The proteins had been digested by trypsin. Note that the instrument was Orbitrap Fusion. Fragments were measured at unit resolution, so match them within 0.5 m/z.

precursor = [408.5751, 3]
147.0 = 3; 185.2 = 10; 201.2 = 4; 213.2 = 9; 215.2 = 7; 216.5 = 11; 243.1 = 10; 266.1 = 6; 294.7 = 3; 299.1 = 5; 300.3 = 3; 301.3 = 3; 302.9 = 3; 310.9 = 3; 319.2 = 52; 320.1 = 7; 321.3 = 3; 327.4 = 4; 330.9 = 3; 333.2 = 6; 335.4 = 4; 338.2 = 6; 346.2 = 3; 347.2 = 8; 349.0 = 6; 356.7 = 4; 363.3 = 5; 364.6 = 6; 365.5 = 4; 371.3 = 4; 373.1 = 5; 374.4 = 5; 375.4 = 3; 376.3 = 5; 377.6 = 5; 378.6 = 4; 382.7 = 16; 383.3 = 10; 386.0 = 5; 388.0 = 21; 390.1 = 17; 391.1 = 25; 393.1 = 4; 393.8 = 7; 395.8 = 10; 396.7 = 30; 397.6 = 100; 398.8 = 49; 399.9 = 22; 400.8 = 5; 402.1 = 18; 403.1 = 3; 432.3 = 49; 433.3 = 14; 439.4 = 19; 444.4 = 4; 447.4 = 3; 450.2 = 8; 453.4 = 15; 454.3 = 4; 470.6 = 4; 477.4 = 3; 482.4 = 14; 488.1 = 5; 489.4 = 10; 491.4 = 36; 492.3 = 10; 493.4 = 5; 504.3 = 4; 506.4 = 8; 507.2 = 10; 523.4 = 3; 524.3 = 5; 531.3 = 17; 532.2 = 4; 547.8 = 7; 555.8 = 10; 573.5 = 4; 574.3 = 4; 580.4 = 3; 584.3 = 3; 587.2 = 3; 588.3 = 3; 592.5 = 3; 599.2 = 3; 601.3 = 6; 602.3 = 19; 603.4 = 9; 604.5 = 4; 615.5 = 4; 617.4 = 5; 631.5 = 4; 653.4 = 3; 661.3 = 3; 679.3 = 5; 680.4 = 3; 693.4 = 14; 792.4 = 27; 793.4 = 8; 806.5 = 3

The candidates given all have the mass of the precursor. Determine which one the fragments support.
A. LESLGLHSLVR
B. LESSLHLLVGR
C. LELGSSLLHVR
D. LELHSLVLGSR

Best fit: D
b and y ion matches: 6 for A, 7 for B, 6 for C and 15 for D.

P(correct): 0.99
Explained peaks:
319.2: y(3) +GSR
432.3: y(4) +L
531.3: y(5) +V
491.4: y(9) 2+
555.8: y(10) 2+ +E
243.1: b(2) +LE
580.4: b(5) +LHS
693.4: b(6) +L
347.2: b(6) 2+
792.4: b(7) +V
396.7: b(7) 2+
453.4: b(8) 2+ +L
215.2: a(2)
433.3: y(4) isotope
532.2: y(5) isotope
793.4: b(7) isotope